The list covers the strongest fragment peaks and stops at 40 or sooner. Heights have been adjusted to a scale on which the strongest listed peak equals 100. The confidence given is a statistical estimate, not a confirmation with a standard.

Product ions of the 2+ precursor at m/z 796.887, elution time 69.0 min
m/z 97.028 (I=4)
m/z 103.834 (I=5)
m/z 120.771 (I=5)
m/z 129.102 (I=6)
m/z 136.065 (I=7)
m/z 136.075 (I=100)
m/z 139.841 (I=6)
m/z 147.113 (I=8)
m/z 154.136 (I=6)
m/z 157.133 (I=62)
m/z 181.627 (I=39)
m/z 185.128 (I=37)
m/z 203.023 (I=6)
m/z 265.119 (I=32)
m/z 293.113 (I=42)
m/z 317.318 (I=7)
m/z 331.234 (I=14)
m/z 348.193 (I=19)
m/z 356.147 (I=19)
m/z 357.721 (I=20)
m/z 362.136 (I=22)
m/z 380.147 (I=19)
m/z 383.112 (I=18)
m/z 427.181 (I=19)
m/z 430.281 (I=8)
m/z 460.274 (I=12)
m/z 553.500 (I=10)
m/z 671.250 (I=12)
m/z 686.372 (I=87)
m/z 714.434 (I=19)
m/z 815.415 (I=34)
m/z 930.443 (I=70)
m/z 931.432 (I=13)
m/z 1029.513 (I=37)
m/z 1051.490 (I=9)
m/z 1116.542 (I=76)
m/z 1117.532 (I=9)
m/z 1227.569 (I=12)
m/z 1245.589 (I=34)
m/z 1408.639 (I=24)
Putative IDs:
* AIYESVDEPEEALK (firm, 99%)
Formula: C70H109N15O27 | Monoisotopic mass: 1591.7617 Da | Intensity explained: 79% | Bond coverage: 10 of 13 | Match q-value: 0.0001 | Organism: Arabidopsis thaliana | Precursor neutral mass: 1591.759 Da | Peptide ends: one end was not made by the enzyme | Residues the ladder does not order: A1-I2, P9-E10, A12-L13
Peaks accounted for: 129.10 y1-H2O+; 136.08 imm(Y); 147.11 y1+; 157.13 a2+; 185.13 b2+; 265.12 internal YE-CO; 293.11 internal YE; 331.23 y3+; 348.19 b3+; 356.15 internal EPE; 362.14 internal YES-H2O; 380.15 internal YES; 427.18 internal PEEA; 460.27 y4+; 686.37 y6+; 815.42 y7+; 930.44 y8+; 1029.51 y9+; 1116.54 y10+; 1227.57 y11-H2O+; 1245.59 y11+; 1408.64 y12+

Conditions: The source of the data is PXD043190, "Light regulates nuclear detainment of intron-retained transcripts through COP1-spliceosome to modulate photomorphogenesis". Biological source: Arabidopsis thaliana. The sample: genotype: DCS1 overexpression (YFP tag); treatment: immunoprecipitation bait DCS1 (YFP tag). Enzymatic digestion was performed using trypsin. Instrument and fragmentation method: Orbitrap Fusion, HCD.